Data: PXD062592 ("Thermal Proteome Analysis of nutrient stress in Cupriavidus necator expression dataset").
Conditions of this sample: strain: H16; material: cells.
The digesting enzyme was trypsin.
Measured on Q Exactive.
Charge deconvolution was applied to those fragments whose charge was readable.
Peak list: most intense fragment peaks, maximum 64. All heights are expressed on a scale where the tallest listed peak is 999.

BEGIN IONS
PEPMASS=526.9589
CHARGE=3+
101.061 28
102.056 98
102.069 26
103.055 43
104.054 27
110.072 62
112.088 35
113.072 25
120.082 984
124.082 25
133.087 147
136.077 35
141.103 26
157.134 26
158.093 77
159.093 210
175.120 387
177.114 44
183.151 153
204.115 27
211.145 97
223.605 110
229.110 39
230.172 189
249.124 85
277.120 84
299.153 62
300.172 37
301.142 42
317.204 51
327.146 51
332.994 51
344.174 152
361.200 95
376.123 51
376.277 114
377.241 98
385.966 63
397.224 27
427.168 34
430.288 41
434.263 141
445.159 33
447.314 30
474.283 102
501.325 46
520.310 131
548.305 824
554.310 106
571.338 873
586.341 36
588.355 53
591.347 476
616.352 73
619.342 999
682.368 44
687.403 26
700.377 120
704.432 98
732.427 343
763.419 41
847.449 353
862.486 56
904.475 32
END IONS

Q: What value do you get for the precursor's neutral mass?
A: Applying (m/z − 1.00728) × 3 yields 1577.855 Da.

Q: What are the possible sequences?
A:
1. [+229.1629]-FGNALFEPLWR (high)

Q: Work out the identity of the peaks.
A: immonium E (102.056), immonium R-NH3 (112.088), immonium F (120.082), y1-NH3 (158.093), immonium W (159.093), y1 (175.120), int. PL-CO (183.151), int. PL (211.145), whole tag (230.172), int. FE-CO (249.124), int. FE (277.120), int. LW (300.172), y2-NH3 (344.174), y2 (361.200), b1 (377.241), int. PLW (397.224), b2 (434.263), y3 (474.283), a3 (520.310), b3 (548.305), y4-NH3 (554.310), y4 (571.338), a4 (591.347), b4 (619.342), y5-H2O (682.368), y5 (700.377), a5 (704.432), b5 (732.427), y6 (847.449)

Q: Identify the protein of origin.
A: Glucose-6-phosphate 1-dehydrogenase (zwf3, Q0JY26), residues 189 to 199.

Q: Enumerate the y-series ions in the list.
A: y1, y2, y3, y4, y5 and y6.

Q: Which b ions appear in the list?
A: b1, b2, b3, b4 and b5.

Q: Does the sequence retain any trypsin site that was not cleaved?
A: There are none.